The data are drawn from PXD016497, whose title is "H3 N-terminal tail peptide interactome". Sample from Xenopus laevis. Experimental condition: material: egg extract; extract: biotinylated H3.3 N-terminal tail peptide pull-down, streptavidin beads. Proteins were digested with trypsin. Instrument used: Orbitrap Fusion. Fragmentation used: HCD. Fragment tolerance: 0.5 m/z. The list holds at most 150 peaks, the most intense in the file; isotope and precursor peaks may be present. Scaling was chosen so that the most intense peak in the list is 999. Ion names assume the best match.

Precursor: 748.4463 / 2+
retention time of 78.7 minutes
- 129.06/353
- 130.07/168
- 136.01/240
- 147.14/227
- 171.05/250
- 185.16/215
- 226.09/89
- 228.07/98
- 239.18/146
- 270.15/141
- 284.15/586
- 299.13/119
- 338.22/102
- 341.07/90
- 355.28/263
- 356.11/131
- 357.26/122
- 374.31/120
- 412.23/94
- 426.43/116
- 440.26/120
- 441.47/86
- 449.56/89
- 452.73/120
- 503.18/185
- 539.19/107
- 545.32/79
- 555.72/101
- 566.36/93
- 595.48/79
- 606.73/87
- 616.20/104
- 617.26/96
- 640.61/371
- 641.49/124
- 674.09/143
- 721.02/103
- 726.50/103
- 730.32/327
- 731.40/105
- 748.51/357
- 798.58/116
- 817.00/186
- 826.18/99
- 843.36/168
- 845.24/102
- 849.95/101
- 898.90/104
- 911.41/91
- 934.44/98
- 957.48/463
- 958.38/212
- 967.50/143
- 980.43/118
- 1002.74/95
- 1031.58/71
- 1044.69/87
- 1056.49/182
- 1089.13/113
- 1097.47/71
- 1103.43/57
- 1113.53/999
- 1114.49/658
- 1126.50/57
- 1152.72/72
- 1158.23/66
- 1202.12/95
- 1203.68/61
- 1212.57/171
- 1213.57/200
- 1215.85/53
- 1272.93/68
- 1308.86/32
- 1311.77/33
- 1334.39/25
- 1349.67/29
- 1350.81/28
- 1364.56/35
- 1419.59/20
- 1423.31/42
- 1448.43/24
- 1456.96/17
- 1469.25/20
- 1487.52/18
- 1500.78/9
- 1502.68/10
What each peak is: 129.06 y1-H2O, 147.14 y1, 171.05 b2, 228.07 y2-H2O, 284.15 b3, 355.28 a4, 412.23 a5, 440.26 b5, 503.18 y4, 539.19 b6, 606.73 y11 2+, 616.20 y5, 730.32 y6, 731.40 y6 iso1, 843.36 y7, 957.48 y8, 958.38 y8 iso1, 1056.49 y9, 1113.53 y10, 1114.49 y10 iso1, 1212.57 y11, 1349.67 b13, 1350.81 b13 iso1, 1364.56 y13-H2O
Call: LGLVGVNLNLEQVK
Probability: 0.99
Formula: C67H118N18O20 | Monoisotopic mass: 1494.8770 Da | Intensity explained: 48%